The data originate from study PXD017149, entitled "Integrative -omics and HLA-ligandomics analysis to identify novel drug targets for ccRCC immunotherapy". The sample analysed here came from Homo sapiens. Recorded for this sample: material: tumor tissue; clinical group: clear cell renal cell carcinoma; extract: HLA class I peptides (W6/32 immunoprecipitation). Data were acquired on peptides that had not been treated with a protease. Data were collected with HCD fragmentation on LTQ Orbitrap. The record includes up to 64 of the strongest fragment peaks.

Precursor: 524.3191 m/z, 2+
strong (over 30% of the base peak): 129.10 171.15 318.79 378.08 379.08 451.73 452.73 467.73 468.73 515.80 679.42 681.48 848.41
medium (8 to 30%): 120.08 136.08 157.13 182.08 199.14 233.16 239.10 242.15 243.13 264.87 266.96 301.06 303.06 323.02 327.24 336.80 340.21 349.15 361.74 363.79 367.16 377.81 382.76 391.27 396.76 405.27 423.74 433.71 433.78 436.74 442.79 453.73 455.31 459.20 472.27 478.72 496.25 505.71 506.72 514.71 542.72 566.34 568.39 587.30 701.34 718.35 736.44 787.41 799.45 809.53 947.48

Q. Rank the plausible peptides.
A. GRIKLLQGY (prob. 0.99)

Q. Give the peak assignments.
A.
imm. Y: 136.08
y1: 182.08
y2: 239.10
y3-H2O: 349.15
y3: 367.16
b7-NH3 2+: 396.76
b7 2+: 405.27
b8 2+: 433.78
b4: 455.31
precursor-NH3 2+: 515.80
b5: 568.39
b6: 681.48
b7: 809.53

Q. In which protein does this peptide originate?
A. Dystonin (DST, Q03001), residues 345 to 353.

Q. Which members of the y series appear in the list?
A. y1, y2 and y3.

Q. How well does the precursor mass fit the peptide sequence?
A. The computed m/z is 524.3191; the error is therefore 0.0 ppm.